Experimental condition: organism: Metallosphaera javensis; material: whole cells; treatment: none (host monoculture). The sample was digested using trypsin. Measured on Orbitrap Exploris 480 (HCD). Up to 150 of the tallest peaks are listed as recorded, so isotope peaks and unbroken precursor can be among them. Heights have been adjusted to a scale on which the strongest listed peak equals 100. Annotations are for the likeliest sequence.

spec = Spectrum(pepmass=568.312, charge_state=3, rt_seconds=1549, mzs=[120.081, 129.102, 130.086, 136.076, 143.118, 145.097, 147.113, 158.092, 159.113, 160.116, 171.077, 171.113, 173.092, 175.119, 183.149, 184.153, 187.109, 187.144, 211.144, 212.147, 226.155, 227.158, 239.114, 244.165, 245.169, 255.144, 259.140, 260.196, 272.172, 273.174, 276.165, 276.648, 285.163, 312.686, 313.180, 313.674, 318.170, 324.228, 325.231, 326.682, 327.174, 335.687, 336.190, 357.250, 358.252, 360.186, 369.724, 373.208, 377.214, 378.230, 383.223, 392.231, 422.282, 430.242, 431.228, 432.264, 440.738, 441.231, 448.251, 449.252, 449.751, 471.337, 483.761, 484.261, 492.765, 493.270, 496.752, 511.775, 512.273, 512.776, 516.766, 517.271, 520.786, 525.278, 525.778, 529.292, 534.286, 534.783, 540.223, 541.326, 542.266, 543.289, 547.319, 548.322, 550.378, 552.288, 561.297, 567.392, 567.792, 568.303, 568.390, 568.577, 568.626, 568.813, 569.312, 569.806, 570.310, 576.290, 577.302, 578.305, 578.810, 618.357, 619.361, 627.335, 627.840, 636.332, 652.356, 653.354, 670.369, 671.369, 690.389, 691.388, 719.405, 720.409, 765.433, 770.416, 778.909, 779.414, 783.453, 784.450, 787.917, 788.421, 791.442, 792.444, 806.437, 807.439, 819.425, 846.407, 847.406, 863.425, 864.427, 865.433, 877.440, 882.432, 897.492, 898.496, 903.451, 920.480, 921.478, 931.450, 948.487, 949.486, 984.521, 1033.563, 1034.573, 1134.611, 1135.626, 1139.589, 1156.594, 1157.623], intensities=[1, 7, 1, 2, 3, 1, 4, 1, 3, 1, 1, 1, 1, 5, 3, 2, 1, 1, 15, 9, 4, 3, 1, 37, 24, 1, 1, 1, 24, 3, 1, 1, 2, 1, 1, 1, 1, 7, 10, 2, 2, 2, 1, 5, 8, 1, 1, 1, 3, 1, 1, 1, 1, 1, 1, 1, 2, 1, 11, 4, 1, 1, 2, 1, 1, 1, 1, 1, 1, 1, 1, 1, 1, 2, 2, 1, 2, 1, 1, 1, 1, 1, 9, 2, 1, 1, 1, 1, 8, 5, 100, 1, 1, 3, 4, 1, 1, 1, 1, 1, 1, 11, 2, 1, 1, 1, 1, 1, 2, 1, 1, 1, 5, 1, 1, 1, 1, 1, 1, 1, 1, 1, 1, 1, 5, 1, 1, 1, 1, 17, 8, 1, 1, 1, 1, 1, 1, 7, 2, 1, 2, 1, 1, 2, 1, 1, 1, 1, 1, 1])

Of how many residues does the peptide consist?
Residue count: 16.

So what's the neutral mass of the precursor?
(m/z − 1.00728) × 3 = 1701.914 Da.

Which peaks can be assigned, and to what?
mz,ion
175.119,y1
276.165,y2
377.214,y3
448.251,y4
547.319,y5
618.357,y6
719.405,y7
806.437,y8
920.480,y9
1033.563,y10
1134.611,y11
787.917,y15(2+)
432.264,b4
285.163,b5(2+)
670.369,b6
335.687,b6(2+)
783.453,b7
392.231,b7(2+)
897.492,b8
984.521,b9
492.765,b9(2+)
543.289,b10(2+)
158.092,y1-NH3
259.140,y2-NH3
360.186,y3-NH3
430.242,y4-H2O
431.228,y4-NH3
903.451,y9-NH3
627.335,y12-H2O(2+)
778.909,y15-H2O(2+)
552.288,b5-NH3
276.648,b5-NH3(2+)
652.356,b6-H2O
326.682,b6-H2O(2+)
327.174,b6-NH3(2+)
765.433,b7-H2O
383.223,b7-H2O(2+)
440.738,b8-NH3(2+)
483.761,b9-H2O(2+)
534.286,b10-H2O(2+)
1139.589,b11-NH3
373.208,VATT internal
120.081,immonium F
336.190,b6(2+) isotope
449.252,y4 isotope
484.261,b9-H2O(2+) isotope
493.270,b9(2+) isotope
534.783,b10-H2O(2+) isotope
548.322,y5 isotope
619.361,y6 isotope
627.840,y12-H2O(2+) isotope
653.354,b6-H2O isotope
671.369,b6 isotope
720.409,y7 isotope
779.414,y15-H2O(2+) isotope
784.450,b7 isotope
788.421,y15(2+) isotope
807.439,y8 isotope
898.496,b8 isotope
921.478,y9 isotope
1034.573,y10 isotope

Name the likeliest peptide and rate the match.
KGFVHTLNSTAVATTR (99%)

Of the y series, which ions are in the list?
y1, y2, y3, y4, y5, y6, y7, y8, y9, y10, y11 and y15.